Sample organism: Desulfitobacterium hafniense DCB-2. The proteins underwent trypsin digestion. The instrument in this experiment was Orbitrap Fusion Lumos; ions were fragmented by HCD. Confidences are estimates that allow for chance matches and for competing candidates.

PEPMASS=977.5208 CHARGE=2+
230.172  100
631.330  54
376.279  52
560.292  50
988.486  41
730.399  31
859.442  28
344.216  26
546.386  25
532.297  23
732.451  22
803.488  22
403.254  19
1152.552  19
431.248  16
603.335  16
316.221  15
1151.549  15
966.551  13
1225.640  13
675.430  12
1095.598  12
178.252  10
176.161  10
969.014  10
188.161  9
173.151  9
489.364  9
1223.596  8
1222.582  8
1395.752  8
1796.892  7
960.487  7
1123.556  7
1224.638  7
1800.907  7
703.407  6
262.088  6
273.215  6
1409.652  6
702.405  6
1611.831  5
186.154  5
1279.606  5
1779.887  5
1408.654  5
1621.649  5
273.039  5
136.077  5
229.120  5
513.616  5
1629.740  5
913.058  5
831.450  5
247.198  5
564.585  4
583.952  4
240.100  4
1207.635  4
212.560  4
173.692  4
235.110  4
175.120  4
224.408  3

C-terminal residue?
Lysine, K.

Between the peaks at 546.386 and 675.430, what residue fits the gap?
Peak-to-peak difference 129.044; matches glutamate (E), residue mass 129.043.

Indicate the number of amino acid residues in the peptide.
Its length is 14 residues.

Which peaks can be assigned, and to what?
y1 at 376.279, y2 at 489.364, y3 at 546.386, y4 at 675.430, y5 at 732.451, y6 at 803.488, y7 at 966.551, y8 at 1095.598, y9 at 1224.638, b1 at 344.216, b2 at 431.248, b3 at 560.292, b4 at 631.330, b5 at 730.399, b6 at 859.442, b7 at 988.486, b8 at 1151.549, b9 at 1222.582, b10 at 1279.606, b11 at 1408.654, a1 at 316.221, a2 at 403.254, a3 at 532.297, a4 at 603.335, a5 at 702.405, a6 at 831.450, a7 at 960.487, a8 at 1123.556, precursor-NH3++ at 969.014, int VE at 229.120, int YA at 235.110, imm. Y at 136.077, cleaved tag at 230.172, b8 iso1 at 1152.552, b9 iso1 at 1223.596, b11 iso1 at 1409.652

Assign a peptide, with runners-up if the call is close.
(+229.16)-NSEAVEEYAGEGLK(+229.16)
Assignment confidence: 0.99